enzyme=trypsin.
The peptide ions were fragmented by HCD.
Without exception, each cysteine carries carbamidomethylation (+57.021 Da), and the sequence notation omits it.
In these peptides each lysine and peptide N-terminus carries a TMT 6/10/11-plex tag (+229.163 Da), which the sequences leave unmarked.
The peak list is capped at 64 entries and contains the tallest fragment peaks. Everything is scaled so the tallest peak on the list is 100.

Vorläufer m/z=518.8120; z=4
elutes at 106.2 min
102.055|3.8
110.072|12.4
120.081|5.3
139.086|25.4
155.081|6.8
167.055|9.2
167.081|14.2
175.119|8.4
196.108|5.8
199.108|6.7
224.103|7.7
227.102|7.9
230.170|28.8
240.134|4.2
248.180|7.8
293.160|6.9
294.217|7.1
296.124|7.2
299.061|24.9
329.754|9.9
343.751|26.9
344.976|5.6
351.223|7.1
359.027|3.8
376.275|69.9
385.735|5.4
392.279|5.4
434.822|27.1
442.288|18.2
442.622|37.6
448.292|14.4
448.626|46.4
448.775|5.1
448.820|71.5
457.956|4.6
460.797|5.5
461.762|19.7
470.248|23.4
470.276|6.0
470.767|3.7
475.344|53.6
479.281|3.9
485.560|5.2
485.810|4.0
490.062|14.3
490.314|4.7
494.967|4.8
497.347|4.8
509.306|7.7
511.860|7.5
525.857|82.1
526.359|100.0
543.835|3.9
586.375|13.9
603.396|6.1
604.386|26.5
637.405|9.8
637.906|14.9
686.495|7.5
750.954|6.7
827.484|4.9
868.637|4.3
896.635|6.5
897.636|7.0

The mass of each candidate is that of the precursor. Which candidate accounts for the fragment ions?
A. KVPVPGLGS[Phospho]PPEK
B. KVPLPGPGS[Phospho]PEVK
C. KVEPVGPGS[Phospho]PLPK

B (KVPLPGPGS[Phospho]PEVK). Matched ions (b and y): 5 for A, 12 for B and 4 for C.

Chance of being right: 0.99
Fragment assignments:
* 376.275 = y1
* 475.344 = y2
* 604.386 = y3
* 351.223 = y4++
* 294.217 = b1++
* 686.495 = b2
* 343.751 = b2++
* 392.279 = b3++
* 896.635 = b4
* 448.820 = b4++
* 497.347 = b5++
* 525.857 = b6++
* 586.375 = y3-H2O
* 385.735 = y5-H3PO4++
* 827.484 = y6-H3PO4
* 637.405 = b9-H3PO4++
* 868.637 = a4
* 102.055 = imm. E
* 230.170 = cleaved tag
* 526.359 = b6++ isotope
* 637.906 = b9-H3PO4++ isotope
* 897.636 = b4 isotope